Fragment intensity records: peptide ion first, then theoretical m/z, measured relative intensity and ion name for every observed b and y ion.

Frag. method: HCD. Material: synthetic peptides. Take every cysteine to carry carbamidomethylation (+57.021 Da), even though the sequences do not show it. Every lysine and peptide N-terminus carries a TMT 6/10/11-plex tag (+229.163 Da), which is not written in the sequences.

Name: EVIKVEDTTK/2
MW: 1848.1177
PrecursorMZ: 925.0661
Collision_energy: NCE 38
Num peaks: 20
359.213 589 b1
376.276 569 y1
458.281 639 b2
477.323 330 y2
571.365 370 b3
578.371 999 y3
636.384 250 b7(2+)
639.887 280 y7(2+)
693.398 270 y4
696.429 190 y8(2+)
745.963 360 y9(2+)
822.441 470 y5
921.509 350 y6
928.623 599 b4
1027.692 260 b5
1156.734 150 b6
1271.761 649 b7
1278.767 260 y7
1372.809 140 b8
1391.851 170 y8

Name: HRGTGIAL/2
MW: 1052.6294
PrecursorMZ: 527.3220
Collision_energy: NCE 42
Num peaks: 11
132.102 584 y1
203.139 460 y2
341.203 112 b4(2+)
367.229 247 b1
369.714 999 b5(2+)
426.256 853 b6(2+)
461.775 270 b7(2+)
523.330 90 b2
687.415 112 y7
738.421 427 b5
851.505 191 b6

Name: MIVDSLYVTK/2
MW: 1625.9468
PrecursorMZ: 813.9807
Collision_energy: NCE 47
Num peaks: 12
361.211 999 b1
376.276 300 y1
474.295 410 b2
477.323 210 y2
573.363 80 b3
576.392 80 y3
688.390 470 b4
739.455 50 y4
775.422 240 b5
888.506 70 b6
1051.570 10 b7
1054.598 10 y7

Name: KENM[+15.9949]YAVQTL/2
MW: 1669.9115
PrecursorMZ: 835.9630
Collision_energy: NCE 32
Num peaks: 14
132.102 90 y1
233.150 100 y2
361.208 60 y3
570.810 380 b5(2+)
587.428 60 b1
606.328 999 b6(2+)
655.863 699 b7(2+)
719.892 500 b8(2+)
770.416 100 b9(2+)
830.514 50 b3
977.549 30 b4
1140.612 40 b5
1211.649 80 b6
1310.718 70 b7

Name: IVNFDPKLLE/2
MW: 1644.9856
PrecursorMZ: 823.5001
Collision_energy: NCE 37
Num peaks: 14
343.254 310 b1
442.323 130 b2
556.366 130 b3
636.889 150 b7(2+)
693.431 100 b8(2+)
703.434 50 b4
731.486 40 y4
749.974 70 b9(2+)
818.461 799 b5
828.539 999 y5
943.566 60 y6
1090.635 40 y7
1204.677 50 y8
1303.746 100 y9

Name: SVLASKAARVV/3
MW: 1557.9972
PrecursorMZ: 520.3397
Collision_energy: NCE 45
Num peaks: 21
118.086 100 y1
217.155 120 y2
317.202 799 b1
373.256 50 y3
416.271 969 b2
436.798 70 y6(2+)
444.293 140 y4
480.314 60 y7(2+)
515.330 190 y5
515.832 130 y8(2+)
522.845 999 b6(2+)
529.355 769 b3
558.363 589 b7(2+)
572.374 260 y9(2+)
593.882 380 b8(2+)
600.392 410 b4
621.908 170 y10(2+)
687.424 180 b5
959.620 160 y7
1030.657 230 y8
1143.741 80 y9

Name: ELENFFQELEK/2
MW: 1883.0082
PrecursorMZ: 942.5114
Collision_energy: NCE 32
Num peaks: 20
359.213 789 b1
376.276 999 y1
472.297 480 b2
505.318 470 y2
601.339 729 b3
618.402 589 y3
715.382 539 b4
747.445 390 y4
862.451 639 b5
875.504 430 y5
1009.519 420 b6
1022.572 549 y6
1137.578 300 b7
1169.640 280 y7
1266.620 490 b8
1283.683 430 y8
1379.704 220 b9
1412.726 260 y9
1508.747 310 b10
1525.810 310 y10